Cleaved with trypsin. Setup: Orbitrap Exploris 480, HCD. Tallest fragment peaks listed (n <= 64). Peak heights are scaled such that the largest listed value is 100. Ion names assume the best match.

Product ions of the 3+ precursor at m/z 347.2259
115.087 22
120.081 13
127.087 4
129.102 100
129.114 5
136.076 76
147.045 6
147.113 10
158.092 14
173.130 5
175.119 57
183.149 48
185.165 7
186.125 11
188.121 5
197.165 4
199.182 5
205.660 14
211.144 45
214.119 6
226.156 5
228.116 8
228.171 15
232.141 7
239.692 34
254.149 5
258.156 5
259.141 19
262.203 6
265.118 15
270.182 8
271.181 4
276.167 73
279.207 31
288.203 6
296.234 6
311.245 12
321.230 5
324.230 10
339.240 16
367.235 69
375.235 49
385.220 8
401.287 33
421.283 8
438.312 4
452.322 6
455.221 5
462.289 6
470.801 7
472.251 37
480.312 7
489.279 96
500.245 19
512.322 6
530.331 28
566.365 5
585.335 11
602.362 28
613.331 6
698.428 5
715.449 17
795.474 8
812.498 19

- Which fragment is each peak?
  175.12 (y1+ +R), 276.17 (y2+ +T), 375.24 (y3+ +V), 188.12 (y3++), 489.28 (y4+ +N), 602.36 (y5+ +L), 715.45 (y6+ +L), 812.50 (y7+ +P), 470.80 (y8++ +K), 228.17 (b2+ +VK), 438.31 (b4+ +PL), 158.09 (y1-NH3+), 258.16 (y2-H2O+), 259.14 (y2-NH3+), 472.25 (y4-NH3+), 585.34 (y5-NH3+), 795.47 (y7-NH3+), 462.29 (y8-NH3++), 211.14 (b2-NH3+), 421.28 (b4-NH3+), 186.13 (NV-CO internal), 214.12 (NV internal), 226.16 (KP internal), 324.23 (PLL internal), 339.24 (KPL internal), 452.32 (KPLL internal), 129.11 (immonium R)

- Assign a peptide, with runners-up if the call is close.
  VKPLLNVTR
Estimated confidence: 0.99
Other candidates: none close

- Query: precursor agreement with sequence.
  The error is +0.9 ppm, given a calculated m/z of 347.2256.

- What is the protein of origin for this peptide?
  Myosin heavy chain, muscle (A0A8R2LWZ0), residues 841 to 849; the same sequence is also encoded elsewhere (other genes: 27).

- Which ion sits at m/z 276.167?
  m/z 276.167 is assigned as y2+, that is, the last 2 residues (TR), charge 1+.

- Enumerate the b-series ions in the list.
  b2 and b4.